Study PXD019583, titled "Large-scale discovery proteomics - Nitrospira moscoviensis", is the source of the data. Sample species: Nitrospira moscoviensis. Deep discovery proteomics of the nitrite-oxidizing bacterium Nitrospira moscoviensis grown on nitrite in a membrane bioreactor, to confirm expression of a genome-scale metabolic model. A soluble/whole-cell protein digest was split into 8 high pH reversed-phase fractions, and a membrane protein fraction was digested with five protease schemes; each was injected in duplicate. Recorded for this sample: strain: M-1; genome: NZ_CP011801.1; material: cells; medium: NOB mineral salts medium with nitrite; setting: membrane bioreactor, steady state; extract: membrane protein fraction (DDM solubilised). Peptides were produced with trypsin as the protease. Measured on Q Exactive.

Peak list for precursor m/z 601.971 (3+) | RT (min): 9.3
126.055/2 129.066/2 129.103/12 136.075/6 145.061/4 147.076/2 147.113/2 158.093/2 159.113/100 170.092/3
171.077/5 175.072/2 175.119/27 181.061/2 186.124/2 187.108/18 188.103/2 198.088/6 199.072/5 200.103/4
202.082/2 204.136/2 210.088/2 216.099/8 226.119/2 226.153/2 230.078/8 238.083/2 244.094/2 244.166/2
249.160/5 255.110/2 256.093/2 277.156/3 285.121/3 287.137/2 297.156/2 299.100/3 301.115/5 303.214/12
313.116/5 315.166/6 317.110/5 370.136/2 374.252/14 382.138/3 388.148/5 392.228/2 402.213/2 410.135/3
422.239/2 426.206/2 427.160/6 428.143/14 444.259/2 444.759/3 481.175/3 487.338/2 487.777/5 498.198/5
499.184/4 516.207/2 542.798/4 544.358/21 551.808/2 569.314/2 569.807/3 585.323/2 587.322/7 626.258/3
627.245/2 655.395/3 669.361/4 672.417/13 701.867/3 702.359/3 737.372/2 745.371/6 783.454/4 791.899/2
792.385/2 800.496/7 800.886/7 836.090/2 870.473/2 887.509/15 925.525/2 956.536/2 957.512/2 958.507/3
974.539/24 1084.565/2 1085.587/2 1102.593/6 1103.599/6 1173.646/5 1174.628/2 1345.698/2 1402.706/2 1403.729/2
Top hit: SVQSGGDAQSSQQGLAKR (high)
Modifications: none
Monoisotopic mass: 1802.8871 Da
Matched intensity: 70%
From protein: Peptidoglycan-associated protein (pal, A0A0K2GHI3)
Taxon: Nitrospira moscoviensis
Residues whose order the peaks leave open: S1-V2, G6-D7, S11-Q12
Matched peaks: {"145.061": "int. SG", "147.076": "int. SS-28", "158.093": "y1-17", "159.113": "a2", "175.072": "int. SS", "175.119": "y1", "187.108": "b2", "188.103": "int. QS-28", "198.088": "int. QS-18", "200.103": "int. AQ", "202.082": "int. SGG", "216.099": "int. QS", "230.078": "int. GGD", "244.094": "int. GDA", "287.137": "int. AQS", "297.156": "b3-18", "301.115": "int. GGDA", "303.214": "y2", "315.166": "b3", "317.110": "int. SGGD", "374.252": "y3", "392.228": "y7-17^2", "444.259": "y8^2", "487.338": "y4", "487.777": "y9^2", "542.798": "y10-18^2", "544.358": "y5", "551.808": "y10^2", "587.322": "y11^2", "655.395": "y6-17", "672.417": "y6", "701.867": "y14^2", "745.371": "y15^2", "783.454": "y7-17", "800.886": "y16-17^2", "870.473": "y8-17", "887.509": "y8", "956.536": "y9-18", "957.512": "y9-17", "958.507": "y9-17 iso1", "974.539": "y9", "1085.587": "y10-17", "1102.593": "y10", "1103.599": "y10 iso1", "1173.646": "y11", "1345.698": "y13", "1402.706": "y14"}